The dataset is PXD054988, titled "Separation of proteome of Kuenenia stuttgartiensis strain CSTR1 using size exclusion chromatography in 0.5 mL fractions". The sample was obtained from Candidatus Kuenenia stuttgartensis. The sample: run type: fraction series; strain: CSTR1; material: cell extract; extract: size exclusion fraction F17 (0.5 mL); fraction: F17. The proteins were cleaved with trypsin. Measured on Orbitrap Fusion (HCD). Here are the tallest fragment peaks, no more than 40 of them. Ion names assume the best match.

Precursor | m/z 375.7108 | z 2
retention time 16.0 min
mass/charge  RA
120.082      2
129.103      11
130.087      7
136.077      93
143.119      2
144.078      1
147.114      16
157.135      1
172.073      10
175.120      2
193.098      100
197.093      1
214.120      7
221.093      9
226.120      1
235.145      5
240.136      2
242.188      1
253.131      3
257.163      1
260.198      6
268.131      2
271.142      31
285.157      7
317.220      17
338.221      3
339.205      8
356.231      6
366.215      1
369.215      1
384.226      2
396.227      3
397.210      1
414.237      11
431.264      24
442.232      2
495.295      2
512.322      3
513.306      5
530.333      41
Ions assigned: 147.114 is y1, 260.198 is y2, 317.220 is y3, 431.264 is y4, 530.333 is y5, 221.093 is b2, 129.103 is y1-H2O, 130.087 is y1-NH3, 242.188 is y2-H2O, 414.237 is y4-NH3, 513.306 is y5-NH3, 193.098 is a2, 144.078 is int NG-CO, 172.073 is int NG, 214.120 is int VN, 271.142 is int VNG, 285.157 is int NGL, 384.226 is int VNGL, 136.077 is imm Y
Ranked matches:
1) GYVNGLK (high)
Mods: none; Molecular formula: C34H55N9O10; Calculated mass: 749.4072 Da; Bonds covered: 5 of 6; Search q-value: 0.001; From protein: Threonine synthase (thrC, Q1PUL7); Position in protein: 10-16; Taxon: Kuenenia stuttgartiensis; Observed mass: 749.407 Da